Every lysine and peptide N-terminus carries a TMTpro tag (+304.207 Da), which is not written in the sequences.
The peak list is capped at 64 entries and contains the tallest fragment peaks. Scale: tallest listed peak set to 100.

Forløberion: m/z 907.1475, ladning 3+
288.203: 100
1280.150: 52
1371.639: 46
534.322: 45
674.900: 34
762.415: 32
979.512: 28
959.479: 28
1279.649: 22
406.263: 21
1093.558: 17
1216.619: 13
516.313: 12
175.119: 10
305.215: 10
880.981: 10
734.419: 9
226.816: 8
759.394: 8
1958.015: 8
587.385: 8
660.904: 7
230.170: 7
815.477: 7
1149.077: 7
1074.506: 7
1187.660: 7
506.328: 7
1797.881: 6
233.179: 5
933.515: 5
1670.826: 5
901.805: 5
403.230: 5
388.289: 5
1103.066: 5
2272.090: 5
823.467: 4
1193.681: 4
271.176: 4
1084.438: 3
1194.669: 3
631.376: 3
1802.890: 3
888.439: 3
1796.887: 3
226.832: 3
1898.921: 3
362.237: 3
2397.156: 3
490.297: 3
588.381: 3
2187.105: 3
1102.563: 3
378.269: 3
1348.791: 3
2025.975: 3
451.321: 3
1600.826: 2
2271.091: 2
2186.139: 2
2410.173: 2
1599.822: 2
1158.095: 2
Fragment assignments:
ion	m/z
y1	175.119
y2-NH3	271.176
y2	288.203
tag ion	305.215
a1	378.269
y3	403.230
b1	406.263
a2	506.328
y4	516.313
b2	534.322
PGK internal	587.385
b3	631.376
b7 2+	674.900
a4	734.419
y6	759.394
b4	762.415
PMPGK internal	815.477
b10 2+	823.467
b11 2+	880.981
y7	888.439
y8	959.479
y15 2+	979.512
y9	1074.506
y17 2+	1093.558
b15 2+	1102.563
b15 2+ isotope	1103.066
y18-NH3 2+	1149.077
b17 2+	1216.619
b7	1348.791
y12	1371.639
y15	1958.015
b15-NH3	2187.105
ID: TQPMPGKPAEDAENELDIR (prob. 99%)
Modified residues: only the fixed ones
Intensity explained: 72%
Cleavages seen: 13 of 18
Neutral mass: 2718.421 Da
Stretches of unproven order: P5-K7, P8-E10, N14-E15

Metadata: The proteins had been digested by trypsin. Instrument used: Orbitrap Fusion Lumos.